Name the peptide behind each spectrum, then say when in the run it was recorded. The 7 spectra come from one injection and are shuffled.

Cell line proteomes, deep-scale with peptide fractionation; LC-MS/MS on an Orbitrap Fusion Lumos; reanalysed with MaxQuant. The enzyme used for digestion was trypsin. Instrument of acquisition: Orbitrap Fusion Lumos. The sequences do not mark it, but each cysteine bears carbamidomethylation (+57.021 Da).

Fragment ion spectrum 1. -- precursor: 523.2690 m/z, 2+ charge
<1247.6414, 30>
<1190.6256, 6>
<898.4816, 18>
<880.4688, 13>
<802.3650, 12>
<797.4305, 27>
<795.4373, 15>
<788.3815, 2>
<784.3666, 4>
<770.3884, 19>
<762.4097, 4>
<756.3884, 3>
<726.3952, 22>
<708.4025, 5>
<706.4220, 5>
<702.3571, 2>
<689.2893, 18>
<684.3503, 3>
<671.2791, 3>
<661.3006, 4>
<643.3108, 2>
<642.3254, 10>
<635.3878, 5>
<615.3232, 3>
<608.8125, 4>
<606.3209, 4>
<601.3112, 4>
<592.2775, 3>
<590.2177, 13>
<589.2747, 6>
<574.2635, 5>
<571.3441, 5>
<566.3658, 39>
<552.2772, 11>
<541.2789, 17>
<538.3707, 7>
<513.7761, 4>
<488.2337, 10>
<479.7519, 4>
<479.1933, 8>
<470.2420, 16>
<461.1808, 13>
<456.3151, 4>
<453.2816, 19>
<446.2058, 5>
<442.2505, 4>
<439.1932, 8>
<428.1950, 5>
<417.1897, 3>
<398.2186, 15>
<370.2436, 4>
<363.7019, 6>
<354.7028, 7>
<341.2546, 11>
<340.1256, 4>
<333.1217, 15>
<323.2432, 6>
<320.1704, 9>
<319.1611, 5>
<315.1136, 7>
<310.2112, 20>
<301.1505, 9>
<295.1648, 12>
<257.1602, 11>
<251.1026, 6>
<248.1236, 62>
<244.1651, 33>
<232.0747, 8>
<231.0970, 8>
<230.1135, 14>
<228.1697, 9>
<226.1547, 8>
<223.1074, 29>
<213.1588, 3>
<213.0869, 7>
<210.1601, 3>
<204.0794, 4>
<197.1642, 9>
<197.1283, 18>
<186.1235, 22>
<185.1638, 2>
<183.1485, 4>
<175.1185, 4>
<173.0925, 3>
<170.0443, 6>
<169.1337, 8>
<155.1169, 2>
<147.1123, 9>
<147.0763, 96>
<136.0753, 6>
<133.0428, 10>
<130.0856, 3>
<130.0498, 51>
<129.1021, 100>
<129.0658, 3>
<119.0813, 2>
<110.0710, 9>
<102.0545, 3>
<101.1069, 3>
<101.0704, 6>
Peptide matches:
1) SYSHDVLPK | 0.99
Ion assignments: [(101.11, "imm(K)"), (110.07, "imm(H)"), (129.10, "y1-H2O"), (130.09, "y1-NH3"), (136.08, "imm(Y)"), (147.11, "y1"), (223.11, "a2"), (226.15, "y2-H2O"), (244.17, "y2"), (251.10, "b2"), (354.70, "y6²⁺"), (398.22, "y7²⁺"), (456.32, "y4"), (479.75, "y8²⁺"), (571.34, "y5"), (590.22, "b5"), (671.28, "b6-H2O"), (689.29, "b6"), (708.40, "y6"), (784.37, "b7-H2O"), (795.44, "y7"), (802.37, "b7")]
Retention time: 5.0 min

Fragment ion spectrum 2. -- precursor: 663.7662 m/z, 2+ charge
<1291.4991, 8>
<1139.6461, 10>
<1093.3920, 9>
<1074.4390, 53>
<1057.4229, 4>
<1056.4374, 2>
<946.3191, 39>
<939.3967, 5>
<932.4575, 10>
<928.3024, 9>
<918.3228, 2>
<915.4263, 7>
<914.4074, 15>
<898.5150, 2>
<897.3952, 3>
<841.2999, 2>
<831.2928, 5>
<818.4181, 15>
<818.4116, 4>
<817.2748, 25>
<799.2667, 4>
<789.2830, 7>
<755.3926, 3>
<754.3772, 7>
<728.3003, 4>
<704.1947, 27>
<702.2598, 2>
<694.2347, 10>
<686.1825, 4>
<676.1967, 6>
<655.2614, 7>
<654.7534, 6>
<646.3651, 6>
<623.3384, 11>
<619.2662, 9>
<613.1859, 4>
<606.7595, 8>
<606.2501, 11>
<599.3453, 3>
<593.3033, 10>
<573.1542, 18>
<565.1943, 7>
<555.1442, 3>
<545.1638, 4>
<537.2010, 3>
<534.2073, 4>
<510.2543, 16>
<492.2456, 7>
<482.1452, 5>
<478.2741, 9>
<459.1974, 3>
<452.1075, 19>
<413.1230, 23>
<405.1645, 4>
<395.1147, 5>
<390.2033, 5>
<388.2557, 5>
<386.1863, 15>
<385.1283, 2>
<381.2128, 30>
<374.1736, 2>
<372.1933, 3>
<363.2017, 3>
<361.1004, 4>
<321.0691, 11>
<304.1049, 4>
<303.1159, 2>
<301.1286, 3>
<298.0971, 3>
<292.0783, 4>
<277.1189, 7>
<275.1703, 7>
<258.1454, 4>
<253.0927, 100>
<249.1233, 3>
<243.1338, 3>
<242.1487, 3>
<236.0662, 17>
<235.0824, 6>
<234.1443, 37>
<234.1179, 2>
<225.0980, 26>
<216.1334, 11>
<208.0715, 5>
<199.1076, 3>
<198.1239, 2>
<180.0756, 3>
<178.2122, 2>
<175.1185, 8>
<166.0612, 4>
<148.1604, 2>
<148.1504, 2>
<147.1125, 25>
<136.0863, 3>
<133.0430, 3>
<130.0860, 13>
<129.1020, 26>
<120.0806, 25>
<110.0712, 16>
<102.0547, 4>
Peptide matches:
1) DHCCMLEFSK | 0.99
Ion assignments: [(102.05, "imm(E)"), (110.07, "imm(H)"), (120.08, "imm(F)"), (129.10, "y1-H2O"), (130.09, "y1-NH3"), (133.04, "imm(C(cam))"), (147.11, "y1"), (216.13, "y2-H2O"), (225.10, "a2"), (234.14, "y2"), (235.08, "b2-H2O"), (243.13, "int LE"), (249.12, "int EF-CO"), (253.09, "b2"), (277.12, "int EF"), (292.08, "int CM"), (298.10, "int HC"), (321.07, "int CC"), (363.20, "y3-H2O"), (372.19, "int LEF-H2O"), (374.17, "int MLE"), (381.21, "y3"), (385.13, "a3"), (390.20, "int LEF"), (395.11, "b3-H2O"), (405.16, "int CML"), (413.12, "b3"), (452.11, "int CCM"), (492.25, "y4-H2O"), (510.25, "y4"), (534.21, "int CMLE"), (555.14, "b4-H2O"), (565.19, "int CCML"), (573.15, "b4"), (606.25, "y9²⁺"), (623.34, "y5"), (676.20, "a5"), (686.18, "b5-H2O"), (704.19, "b5"), (754.38, "y6"), (789.28, "a6"), (799.27, "b6-H2O"), (817.27, "b6"), (914.41, "y7"), (918.32, "a7"), (928.30, "b7-H2O"), (946.32, "b7"), (1056.44, "y8-H2O"), (1074.44, "y8"), (1093.39, "b8")]
Retention time: 8.1 min

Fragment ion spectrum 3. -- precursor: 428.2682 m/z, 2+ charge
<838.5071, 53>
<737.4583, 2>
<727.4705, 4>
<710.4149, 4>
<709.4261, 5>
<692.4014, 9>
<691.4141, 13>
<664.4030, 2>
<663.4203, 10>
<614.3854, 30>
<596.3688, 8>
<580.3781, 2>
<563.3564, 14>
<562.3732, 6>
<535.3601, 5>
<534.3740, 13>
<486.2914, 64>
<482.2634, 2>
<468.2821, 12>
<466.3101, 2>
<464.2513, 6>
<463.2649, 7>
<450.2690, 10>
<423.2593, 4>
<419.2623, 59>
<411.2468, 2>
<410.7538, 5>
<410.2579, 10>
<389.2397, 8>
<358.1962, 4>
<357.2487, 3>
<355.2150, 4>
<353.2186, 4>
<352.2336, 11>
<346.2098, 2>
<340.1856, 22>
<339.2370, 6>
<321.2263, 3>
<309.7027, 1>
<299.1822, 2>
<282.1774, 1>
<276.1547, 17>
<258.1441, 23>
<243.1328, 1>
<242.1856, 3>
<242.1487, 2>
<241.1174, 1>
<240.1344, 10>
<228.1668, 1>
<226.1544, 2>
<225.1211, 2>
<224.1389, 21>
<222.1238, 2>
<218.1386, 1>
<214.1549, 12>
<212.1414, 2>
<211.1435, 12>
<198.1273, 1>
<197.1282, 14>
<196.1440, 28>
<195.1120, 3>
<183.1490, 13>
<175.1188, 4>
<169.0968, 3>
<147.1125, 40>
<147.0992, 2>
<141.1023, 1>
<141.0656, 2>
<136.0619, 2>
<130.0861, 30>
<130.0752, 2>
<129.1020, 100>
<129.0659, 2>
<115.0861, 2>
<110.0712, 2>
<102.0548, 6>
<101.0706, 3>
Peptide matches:
1) QLKPLEK | 0.99
Ion assignments: [(101.07, "a1"), (102.05, "imm(E)"), (129.10, "y1-H2O"), (130.09, "y1-NH3"), (147.11, "y1"), (183.15, "int PL-CO"), (211.14, "int PL"), (214.15, "a2"), (224.14, "b2-H2O"), (225.12, "b2-NH3"), (226.15, "int KP"), (242.15, "b2"), (242.19, "int LK"), (243.13, "int LE"), (258.14, "y2-H2O"), (276.15, "y2"), (282.18, "b5-NH3²⁺"), (299.18, "y5-NH3²⁺"), (339.24, "int LKP"), (340.19, "int PLE"), (346.21, "b6-H2O²⁺"), (352.23, "b3-H2O"), (353.22, "b3-NH3"), (355.22, "b6²⁺"), (389.24, "y3"), (419.26, "parent-H2O²⁺"), (450.27, "b4-NH3"), (468.28, "y4-H2O"), (486.29, "y4"), (562.37, "b5-H2O"), (563.36, "b5-NH3"), (580.38, "b5"), (614.39, "y5"), (691.41, "b6-H2O"), (692.40, "b6-NH3"), (709.43, "b6"), (727.47, "y6")]
Retention time: 3.3 min

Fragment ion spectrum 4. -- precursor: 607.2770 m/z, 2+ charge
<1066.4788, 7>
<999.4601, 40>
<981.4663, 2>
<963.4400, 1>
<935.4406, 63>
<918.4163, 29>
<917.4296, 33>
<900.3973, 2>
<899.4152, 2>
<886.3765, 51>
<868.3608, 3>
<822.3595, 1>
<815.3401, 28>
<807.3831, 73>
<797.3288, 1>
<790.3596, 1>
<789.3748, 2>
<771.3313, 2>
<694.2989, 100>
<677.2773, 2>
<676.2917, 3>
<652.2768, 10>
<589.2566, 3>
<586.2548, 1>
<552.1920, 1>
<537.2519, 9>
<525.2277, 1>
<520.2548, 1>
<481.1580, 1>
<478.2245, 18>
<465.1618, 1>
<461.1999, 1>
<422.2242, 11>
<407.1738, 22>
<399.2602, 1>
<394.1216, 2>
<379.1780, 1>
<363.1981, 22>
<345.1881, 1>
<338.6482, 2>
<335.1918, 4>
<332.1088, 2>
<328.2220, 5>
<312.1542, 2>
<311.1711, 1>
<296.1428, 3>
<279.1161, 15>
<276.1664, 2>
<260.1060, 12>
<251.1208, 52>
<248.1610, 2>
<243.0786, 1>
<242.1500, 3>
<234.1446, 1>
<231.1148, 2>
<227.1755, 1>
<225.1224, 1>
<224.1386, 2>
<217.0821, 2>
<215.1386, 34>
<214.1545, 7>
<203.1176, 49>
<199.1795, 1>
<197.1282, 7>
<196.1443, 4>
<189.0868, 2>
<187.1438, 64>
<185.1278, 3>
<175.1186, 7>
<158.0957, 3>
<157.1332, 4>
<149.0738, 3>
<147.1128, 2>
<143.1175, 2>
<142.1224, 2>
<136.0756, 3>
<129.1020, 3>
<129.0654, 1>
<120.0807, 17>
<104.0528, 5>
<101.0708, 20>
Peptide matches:
1) FMQISEDSTR | 0.99
Ion assignments: [(101.07, "imm(Q)"), (104.05, "imm(M)"), (120.08, "imm(F)"), (175.12, "y1"), (189.09, "int ST"), (214.15, "int QI-CO"), (217.08, "int SE"), (242.15, "int QI"), (251.12, "a2"), (260.11, "int MQ"), (276.17, "y2"), (279.12, "b2"), (332.11, "int SED"), (338.65, "y6-H2O²⁺"), (345.19, "y3-H2O"), (363.20, "y3"), (379.18, "a3"), (407.17, "b3"), (461.20, "y4-NH3"), (478.22, "y4"), (520.25, "b4"), (525.23, "y9-NH3²⁺"), (589.26, "y5-H2O"), (676.29, "y6-H2O"), (677.28, "y6-NH3"), (694.30, "y6"), (789.37, "y7-H2O"), (790.36, "y7-NH3"), (807.38, "y7"), (917.43, "y8-H2O"), (918.42, "y8-NH3"), (935.44, "y8"), (1066.48, "y9")]
Retention time: 7.8 min

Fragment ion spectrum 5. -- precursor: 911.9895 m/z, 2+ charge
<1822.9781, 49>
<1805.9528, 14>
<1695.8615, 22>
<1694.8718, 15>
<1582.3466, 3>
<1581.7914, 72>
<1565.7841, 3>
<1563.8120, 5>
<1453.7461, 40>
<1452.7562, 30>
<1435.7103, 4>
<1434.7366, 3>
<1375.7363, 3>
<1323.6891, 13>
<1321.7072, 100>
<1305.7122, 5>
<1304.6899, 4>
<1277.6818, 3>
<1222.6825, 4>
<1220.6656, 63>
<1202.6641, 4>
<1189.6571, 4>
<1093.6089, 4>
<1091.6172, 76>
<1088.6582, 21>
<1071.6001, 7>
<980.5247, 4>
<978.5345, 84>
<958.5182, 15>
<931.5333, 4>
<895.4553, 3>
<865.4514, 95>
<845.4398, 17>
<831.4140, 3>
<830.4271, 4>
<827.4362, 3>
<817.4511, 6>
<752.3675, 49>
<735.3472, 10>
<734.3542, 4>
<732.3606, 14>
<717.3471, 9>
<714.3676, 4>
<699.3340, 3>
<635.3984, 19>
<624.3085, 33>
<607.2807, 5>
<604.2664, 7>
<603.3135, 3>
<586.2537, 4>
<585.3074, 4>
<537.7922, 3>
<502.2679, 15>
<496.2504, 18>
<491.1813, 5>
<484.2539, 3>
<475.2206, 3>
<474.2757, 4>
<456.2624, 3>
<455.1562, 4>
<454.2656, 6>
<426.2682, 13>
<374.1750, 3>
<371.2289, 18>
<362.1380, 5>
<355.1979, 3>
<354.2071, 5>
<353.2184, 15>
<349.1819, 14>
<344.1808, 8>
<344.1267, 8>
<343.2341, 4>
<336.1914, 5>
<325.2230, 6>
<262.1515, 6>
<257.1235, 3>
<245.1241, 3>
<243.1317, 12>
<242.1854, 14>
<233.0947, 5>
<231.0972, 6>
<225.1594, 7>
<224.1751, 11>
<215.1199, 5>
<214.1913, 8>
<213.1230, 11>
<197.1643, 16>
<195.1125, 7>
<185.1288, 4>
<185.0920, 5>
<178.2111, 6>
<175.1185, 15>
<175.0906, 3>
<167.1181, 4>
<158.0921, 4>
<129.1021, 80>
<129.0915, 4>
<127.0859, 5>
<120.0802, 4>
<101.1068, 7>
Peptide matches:
1) KLEMTELLLQQFSSR | 0.99
Ion assignments: [(101.11, "a1"), (120.08, "imm(F)"), (158.09, "y1-NH3"), (175.12, "y1"), (214.19, "a2"), (224.18, "b2-H2O"), (225.16, "b2-NH3"), (231.10, "int TE"), (233.09, "int MT"), (242.19, "b2"), (243.13, "int LE"), (245.12, "y2-NH3"), (257.12, "int QQ"), (262.15, "y2"), (343.23, "a3"), (344.13, "int EMT-H2O"), (344.18, "int TEL"), (349.18, "y3"), (353.22, "b3-H2O"), (362.14, "int EMT"), (371.23, "b3"), (374.18, "int LEM"), (474.28, "a4"), (475.22, "int LEMT"), (484.25, "b4-H2O"), (491.18, "int EMTE"), (496.25, "y4"), (502.27, "b4"), (585.31, "b5-H2O"), (603.31, "b5"), (607.28, "y5-NH3"), (624.31, "y5"), (732.36, "b6"), (734.35, "y6-H2O"), (735.35, "y6-NH3"), (752.37, "y6"), (817.45, "a7"), (827.44, "b7-H2O"), (845.44, "b7"), (865.45, "y7"), (958.52, "b8"), (978.53, "y8"), (1071.60, "b9"), (1091.62, "y9"), (1220.67, "y10"), (1304.69, "y11-NH3"), (1321.71, "y11"), (1434.74, "y12-H2O"), (1435.71, "y12-NH3"), (1452.76, "y12"), (1581.79, "y13"), (1694.87, "y14"), (1695.86, "y14 iso1"), (1822.98, "parent")]
Retention time: 14.3 min

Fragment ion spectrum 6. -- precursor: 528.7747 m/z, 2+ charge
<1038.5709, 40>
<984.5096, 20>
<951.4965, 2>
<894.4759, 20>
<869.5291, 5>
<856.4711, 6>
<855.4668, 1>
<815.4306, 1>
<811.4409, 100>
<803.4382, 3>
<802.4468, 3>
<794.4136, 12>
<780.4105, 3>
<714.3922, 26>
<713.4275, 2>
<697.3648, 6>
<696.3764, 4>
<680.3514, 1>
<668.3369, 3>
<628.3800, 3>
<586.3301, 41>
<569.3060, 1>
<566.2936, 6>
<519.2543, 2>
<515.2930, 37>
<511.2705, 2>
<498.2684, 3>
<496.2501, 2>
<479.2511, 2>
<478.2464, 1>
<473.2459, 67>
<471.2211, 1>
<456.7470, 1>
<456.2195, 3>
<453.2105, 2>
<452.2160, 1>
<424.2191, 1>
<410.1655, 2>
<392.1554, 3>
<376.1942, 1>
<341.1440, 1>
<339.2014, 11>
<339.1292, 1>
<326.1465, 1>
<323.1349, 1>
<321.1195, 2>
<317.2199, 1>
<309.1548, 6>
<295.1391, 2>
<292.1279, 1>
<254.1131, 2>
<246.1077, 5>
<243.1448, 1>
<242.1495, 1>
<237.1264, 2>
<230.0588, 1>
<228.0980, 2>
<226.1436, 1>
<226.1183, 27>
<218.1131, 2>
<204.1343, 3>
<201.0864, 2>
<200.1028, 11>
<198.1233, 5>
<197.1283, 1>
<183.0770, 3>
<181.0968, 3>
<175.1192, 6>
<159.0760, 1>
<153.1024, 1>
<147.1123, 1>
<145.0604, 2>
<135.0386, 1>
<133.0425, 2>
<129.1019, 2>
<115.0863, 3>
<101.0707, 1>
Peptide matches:
1) SGTPQLPSNR | 0.99
Ion assignments: [(101.07, "imm(Q)"), (145.06, "b2"), (159.08, "int GT"), (175.12, "y1"), (198.12, "int PQ-CO"), (218.11, "a3"), (226.12, "int PQ"), (228.10, "b3-H2O"), (242.15, "int QL"), (246.11, "b3"), (339.20, "int PQL"), (376.19, "y3"), (453.21, "b5-H2O"), (456.22, "y4-NH3"), (456.75, "y8²⁺"), (471.22, "b5"), (473.25, "y4"), (566.29, "b6-H2O"), (569.31, "y5-NH3"), (586.33, "y5"), (696.38, "y6-H2O"), (697.36, "y6-NH3"), (714.39, "y6"), (794.41, "y7-NH3"), (811.44, "y7"), (894.48, "y8-H2O"), (951.50, "y9-H2O")]
Retention time: 5.3 min

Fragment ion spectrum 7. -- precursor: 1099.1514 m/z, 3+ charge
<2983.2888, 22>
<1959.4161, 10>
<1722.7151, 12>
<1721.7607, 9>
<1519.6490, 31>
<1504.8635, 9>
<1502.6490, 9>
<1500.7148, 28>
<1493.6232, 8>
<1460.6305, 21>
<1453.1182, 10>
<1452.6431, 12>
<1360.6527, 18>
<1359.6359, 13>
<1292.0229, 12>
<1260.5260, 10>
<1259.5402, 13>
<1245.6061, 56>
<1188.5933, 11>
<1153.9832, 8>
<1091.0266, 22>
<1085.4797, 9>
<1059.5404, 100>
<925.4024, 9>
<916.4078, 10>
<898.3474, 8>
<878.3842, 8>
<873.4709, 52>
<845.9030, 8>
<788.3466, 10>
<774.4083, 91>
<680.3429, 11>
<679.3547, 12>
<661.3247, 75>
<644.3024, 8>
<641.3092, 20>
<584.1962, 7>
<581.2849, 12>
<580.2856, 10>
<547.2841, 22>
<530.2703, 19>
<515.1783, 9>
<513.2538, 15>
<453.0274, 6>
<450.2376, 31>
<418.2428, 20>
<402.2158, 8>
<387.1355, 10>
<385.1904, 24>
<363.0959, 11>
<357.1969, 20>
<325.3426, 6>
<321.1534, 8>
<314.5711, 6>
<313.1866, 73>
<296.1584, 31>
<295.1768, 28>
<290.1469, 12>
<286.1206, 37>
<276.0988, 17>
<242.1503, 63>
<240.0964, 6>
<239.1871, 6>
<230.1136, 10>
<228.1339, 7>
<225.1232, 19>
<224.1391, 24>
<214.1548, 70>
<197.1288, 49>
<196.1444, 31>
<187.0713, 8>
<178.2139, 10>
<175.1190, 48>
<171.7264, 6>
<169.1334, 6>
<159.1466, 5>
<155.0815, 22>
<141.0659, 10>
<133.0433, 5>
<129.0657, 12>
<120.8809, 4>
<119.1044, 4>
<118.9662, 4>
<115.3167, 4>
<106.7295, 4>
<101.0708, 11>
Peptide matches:
1) QLAPGMVQQM[Oxidation]QSVCSDCNGEGEVINEKDR | 0.99
Ion assignments: [(101.07, "a1"), (133.04, "imm(C(cam))"), (155.08, "int PG"), (175.12, "y1"), (187.07, "int GE"), (214.15, "a2"), (224.14, "b2-H2O"), (225.12, "b2-NH3"), (228.13, "int VQ"), (242.15, "b2"), (276.10, "int QM[Oxidation]"), (286.12, "int PGM"), (290.15, "y2"), (295.18, "b3-H2O"), (296.16, "b3-NH3"), (313.19, "b3"), (363.10, "int CSD"), (385.19, "int PGMV"), (418.24, "y3"), (450.24, "b5-NH3"), (530.27, "y9²⁺"), (547.28, "y4"), (580.29, "b6-H2O"), (581.28, "b6-NH3"), (641.31, "int PGMVQQ"), (644.30, "y5-NH3"), (661.32, "y5"), (679.35, "b7-H2O"), (680.34, "b7-NH3"), (774.41, "y6"), (873.47, "y7"), (1059.54, "y9"), (1188.59, "y10"), (1245.61, "y11"), (1359.64, "y12"), (1502.65, "y13-NH3"), (1721.76, "y15"), (2983.29, "y26")]
Retention time: 8.8 min